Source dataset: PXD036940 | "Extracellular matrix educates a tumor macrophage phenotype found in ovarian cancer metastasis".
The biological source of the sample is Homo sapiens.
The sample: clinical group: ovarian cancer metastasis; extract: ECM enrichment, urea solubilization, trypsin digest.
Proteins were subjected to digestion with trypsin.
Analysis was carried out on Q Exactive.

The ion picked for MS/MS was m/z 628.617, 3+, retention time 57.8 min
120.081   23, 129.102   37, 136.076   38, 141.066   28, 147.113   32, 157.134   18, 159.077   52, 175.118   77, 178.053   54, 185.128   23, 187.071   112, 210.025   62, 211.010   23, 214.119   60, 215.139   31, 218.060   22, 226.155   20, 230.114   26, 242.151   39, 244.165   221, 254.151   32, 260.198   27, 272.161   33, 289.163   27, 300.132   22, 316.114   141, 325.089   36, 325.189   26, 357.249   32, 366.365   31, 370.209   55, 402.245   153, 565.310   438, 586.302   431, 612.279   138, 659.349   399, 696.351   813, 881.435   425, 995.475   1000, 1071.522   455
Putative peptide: GEEIAC(+57.02)TQNGQMYLNR
Certainty: 99%
Lower-ranked matches: none found
Modified residues: carbamidomethylation on C6; Formula: C76H122N24O28S2; Calculated mass: 1882.8302 Da; Intensity explained: 59%; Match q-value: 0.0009; Organism: Homo sapiens; Stretches of unproven order: G1-E2, I4-Q8, G10-Q11
Ion assignments: 995.475 = y8; 696.351 = y5; 565.310 = y4; 881.435 = y7; 402.245 = y3; 316.114 = b3; 187.071 = b2; 175.118 = y1; 159.077 = a2; 136.076 = Y immonium; 289.163 = y2; 230.114 = int. TQ; 185.128 = int. IA; 300.132 = int. QNG; 157.134 = int. IA-CO